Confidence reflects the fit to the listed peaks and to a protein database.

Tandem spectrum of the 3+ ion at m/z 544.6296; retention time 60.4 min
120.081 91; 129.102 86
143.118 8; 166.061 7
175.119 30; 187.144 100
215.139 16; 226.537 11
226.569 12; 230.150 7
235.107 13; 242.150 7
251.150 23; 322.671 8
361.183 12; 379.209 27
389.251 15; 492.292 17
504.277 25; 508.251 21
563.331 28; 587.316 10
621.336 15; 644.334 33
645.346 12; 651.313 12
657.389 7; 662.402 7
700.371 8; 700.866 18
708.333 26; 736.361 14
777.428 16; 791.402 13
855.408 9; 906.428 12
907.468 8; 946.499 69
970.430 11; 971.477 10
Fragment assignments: 175.119 = y1 | 361.183 = y3 | 508.251 = y4 | 621.336 = y5 | 736.361 = y6 | 946.499 = y8 | 645.346 = y11(2+) | 215.139 = b2 | 700.371 = y12-H2O(2+) | 700.866 = y12-NH3(2+) | 187.144 = a2 | 230.150 = internal-TK | 242.150 = internal-LQ | 120.081 = immonium F
Best match: TLQNTKPIDIFADR
Confidence: very high, 99%
Modified residues: none; Theoretical neutral mass: 1630.8679 Da; Share of listed intensity explained: 48%; Bonds covered: 8 of 13; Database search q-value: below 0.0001; Protein's organism: Fervidobacterium pennivorans; Observed mass: 1630.867 Da
Apparently also in the isolation window: IHQLAVDFGM[Oxidation]DTLR [z=3] - 251.150 = b2 | 379.209 = b3 | 389.251 = y3 | 492.292 = b4 | 504.277 = y4 | 563.331 = b5 | 651.313 = y5 | 662.402 = b6 | 708.333 = y6 | 777.428 = b7 | 855.408 = y7 | 970.430 = y8

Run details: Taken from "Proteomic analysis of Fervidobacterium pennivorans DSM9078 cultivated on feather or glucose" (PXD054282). The sample was obtained from Fervidobacterium pennivorans DSM 9078. Protein cleavage by trypsin. Instrument for these spectra: Orbitrap Exploris 480.